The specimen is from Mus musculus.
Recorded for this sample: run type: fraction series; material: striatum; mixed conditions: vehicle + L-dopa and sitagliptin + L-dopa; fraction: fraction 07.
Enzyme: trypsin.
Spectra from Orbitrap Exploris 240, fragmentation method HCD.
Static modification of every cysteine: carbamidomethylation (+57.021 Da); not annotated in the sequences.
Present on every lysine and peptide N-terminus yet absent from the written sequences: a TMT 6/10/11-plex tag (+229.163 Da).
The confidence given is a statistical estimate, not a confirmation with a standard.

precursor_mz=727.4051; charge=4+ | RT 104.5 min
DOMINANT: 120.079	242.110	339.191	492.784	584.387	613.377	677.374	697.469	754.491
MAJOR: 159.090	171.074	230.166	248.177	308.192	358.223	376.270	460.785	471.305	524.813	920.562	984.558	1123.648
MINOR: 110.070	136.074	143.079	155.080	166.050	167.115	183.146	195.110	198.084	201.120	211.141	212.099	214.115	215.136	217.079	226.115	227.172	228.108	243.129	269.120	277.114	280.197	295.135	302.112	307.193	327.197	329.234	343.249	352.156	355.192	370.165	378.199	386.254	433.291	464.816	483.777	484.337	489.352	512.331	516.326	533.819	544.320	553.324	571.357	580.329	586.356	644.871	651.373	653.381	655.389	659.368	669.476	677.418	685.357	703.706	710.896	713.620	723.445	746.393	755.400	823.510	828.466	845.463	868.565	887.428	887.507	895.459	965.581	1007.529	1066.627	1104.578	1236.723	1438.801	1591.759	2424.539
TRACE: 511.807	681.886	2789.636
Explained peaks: y1+ = 166.050, int PGA = 226.115, intact tag = 230.166, int GPN = 269.120, int GM(ox)P = 302.112, y4-CH4SO++ = 307.193, int LPP = 308.192, y4++ = 339.191, b1+ = 358.223, int GPNT = 370.165, y7-CH4SO++ = 460.785, b2+ = 471.305, y7++ = 492.784, int PGK = 512.331, y3-CH4SO+ = 516.326, y3+ = 580.329, b3+ = 584.387, y4-CH4SO+ = 613.377, y4-H2O+ = 659.368, a4+ = 669.476, y4+ = 677.374, b4+ = 697.469, b5+ = 754.491, y6-CH4SO+ = 823.510, y6+ = 887.507, y7-CH4SO+ = 920.562, b7+ = 965.581, y7+ = 984.558, b8+ = 1066.627, b9+ = 1123.648, b10+ = 1236.723
Suggested sequence: QILLGPNTGLSGGM(ox)PGALPPLPGKM(ox)
Est. probability: 99%
Other contenders: none in contention
Formula: C124[13C]8H222N30[15N]2O36S2; Explained intensity: 56%; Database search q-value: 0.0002; From protein: Mitochondrial import receptor subunit TOM22 homolog (Tomm22, Q9CPQ3); Location: 118-142; Species: Mus musculus; Measured neutral mass: 2905.591 Da